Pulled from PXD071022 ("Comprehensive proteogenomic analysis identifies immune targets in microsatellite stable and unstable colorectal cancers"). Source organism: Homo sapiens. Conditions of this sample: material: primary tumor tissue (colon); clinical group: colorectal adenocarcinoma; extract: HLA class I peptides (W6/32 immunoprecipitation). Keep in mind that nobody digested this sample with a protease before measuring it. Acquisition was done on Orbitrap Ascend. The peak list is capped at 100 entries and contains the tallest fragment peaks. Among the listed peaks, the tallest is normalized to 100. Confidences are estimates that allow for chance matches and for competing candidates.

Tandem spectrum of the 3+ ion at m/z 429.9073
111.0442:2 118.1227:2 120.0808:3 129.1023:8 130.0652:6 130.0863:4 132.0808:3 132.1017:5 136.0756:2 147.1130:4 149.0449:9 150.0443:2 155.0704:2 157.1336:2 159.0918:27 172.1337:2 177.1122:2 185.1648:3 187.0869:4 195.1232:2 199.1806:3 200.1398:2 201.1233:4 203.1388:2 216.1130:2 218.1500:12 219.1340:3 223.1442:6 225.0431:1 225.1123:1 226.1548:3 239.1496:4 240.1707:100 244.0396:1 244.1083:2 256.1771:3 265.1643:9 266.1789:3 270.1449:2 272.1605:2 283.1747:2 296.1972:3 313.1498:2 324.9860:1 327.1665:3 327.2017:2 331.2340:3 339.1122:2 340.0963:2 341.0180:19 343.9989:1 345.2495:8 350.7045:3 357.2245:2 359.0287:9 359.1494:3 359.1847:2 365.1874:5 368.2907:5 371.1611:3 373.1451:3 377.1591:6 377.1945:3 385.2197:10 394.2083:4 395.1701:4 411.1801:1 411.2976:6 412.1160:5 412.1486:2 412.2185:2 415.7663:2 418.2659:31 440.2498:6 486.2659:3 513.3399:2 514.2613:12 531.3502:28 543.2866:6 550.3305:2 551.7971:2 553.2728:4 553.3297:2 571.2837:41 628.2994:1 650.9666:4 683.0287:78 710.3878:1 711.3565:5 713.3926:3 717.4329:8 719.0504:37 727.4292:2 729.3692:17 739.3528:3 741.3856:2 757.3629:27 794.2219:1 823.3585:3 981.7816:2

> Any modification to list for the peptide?
The answer is no.

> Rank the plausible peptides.
RVEEGWLSLAK [0.99]

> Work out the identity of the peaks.
147.1130 (y1+), 218.1500 (y2+), 331.2340 (y3+), 418.2659 (y4+), 531.3502 (y5+), 266.1789 (y5++), 717.4329 (y6+), 256.1771 (b2+), 385.2197 (b3+), 514.2613 (b4+), 571.2837 (b5+), 757.3629 (b6+), 129.1023 (y1-H2O+), 130.0863 (y1-NH3+), 200.1398 (y2-H2O+), 201.1233 (y2-NH3+), 513.3399 (y5-H2O+), 350.7045 (y6-NH3++), 239.1496 (b2-NH3+), 120.0808 (b2-NH3++), 553.2728 (b5-H2O+), 739.3528 (b6-H2O+), 357.2245 (a3+), 486.2659 (a4+), 543.2866 (a5+), 729.3692 (a6+), 272.1605 (internal SLA), 159.0918 (imm W)

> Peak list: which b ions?
b2, b3, b4, b5 and b6.